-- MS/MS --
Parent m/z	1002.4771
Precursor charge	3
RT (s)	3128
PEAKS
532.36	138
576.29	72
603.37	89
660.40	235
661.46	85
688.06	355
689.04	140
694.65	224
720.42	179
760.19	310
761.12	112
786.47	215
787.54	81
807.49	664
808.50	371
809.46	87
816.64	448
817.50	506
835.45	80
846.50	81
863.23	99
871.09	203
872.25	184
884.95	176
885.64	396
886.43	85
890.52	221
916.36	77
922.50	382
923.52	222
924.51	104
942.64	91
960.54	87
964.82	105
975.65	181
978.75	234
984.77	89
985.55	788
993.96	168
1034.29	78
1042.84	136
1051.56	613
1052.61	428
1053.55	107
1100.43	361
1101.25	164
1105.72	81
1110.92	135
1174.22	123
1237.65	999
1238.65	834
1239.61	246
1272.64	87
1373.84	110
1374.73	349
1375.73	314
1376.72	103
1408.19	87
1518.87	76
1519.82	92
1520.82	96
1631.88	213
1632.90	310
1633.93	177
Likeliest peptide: FLTTAHDRYPNAMIHWEDFGAANATR
Confidence in the match: 99%
Molecular formula: C134H193N39O39S; Monoisotopic mass: 3004.4039 Da; Matched intensity: 59%; Measured neutral mass: 3004.409 Da; Residues the ladder does not order: F1-D7, P10-A12, A22-R26
Assigned peaks:
ion	m/z
y5	532.36
y6	603.37
y7	660.40
y7 isotope	661.46
y12^2	688.06
b12^2	694.65
b13^2	760.19
b7	786.47
b7 isotope	787.54
y8	807.49
y8 isotope	808.50
b14^2	816.64
b15^2	884.95
y9	922.50
y9 isotope	923.52
b8	942.64
b17-NH3^2	1034.29
b17^2	1042.84
y10	1051.56
y10 isotope	1052.61
b18^2	1100.43
b9	1105.72
y19^2	1110.92
y11	1237.65
y11 isotope	1238.65
y12	1374.73
y12 isotope	1375.73
b13	1518.87
b14	1631.88

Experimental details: The sample was sourced from Cutibacterium granulosum DSM 20700. The sample was digested using trypsin. Recorded with CID fragmentation (instrument: Orbitrap Fusion Lumos). Fragment tolerance: 0.5 m/z.